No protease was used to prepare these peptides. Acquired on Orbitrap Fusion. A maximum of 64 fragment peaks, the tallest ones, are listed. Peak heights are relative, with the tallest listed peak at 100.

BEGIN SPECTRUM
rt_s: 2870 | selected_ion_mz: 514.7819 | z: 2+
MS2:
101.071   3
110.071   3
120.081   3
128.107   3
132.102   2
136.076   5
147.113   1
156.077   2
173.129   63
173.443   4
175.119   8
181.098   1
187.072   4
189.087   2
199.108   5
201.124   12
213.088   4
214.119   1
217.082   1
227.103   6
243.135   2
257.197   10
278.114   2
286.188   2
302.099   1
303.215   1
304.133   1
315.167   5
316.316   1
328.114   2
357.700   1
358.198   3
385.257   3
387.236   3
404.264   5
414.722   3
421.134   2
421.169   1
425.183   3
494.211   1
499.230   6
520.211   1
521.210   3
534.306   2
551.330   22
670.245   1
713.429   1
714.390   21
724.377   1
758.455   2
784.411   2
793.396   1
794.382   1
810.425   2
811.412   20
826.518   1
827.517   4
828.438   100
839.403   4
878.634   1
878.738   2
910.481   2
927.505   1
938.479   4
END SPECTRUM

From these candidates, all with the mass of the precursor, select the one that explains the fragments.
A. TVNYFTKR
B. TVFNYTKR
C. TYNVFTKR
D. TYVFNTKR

Option A, TVNYFTKR. b and y ions that find a matching peak: 11 for A, 7 for B, 5 for C and 4 for D.

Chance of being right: 99%
Explained peaks:
* 175.119 = y1+
* 303.215 = y2+
* 404.264 = y3+
* 551.330 = y4+
* 714.390 = y5+
* 357.700 = y5++
* 828.438 = y6+
* 414.722 = y6++
* 927.505 = y7+
* 201.124 = b2+
* 315.167 = b3+
* 286.188 = y2-NH3+
* 387.236 = y3-NH3+
* 534.306 = y4-NH3+
* 810.425 = y6-H2O+
* 811.412 = y6-NH3+
* 910.481 = y7-NH3+
* 173.129 = a2+
* 214.119 = int. VN
* 278.114 = int. NY
* 425.183 = int. NYF
* 120.081 = imm. F
* 136.076 = imm. Y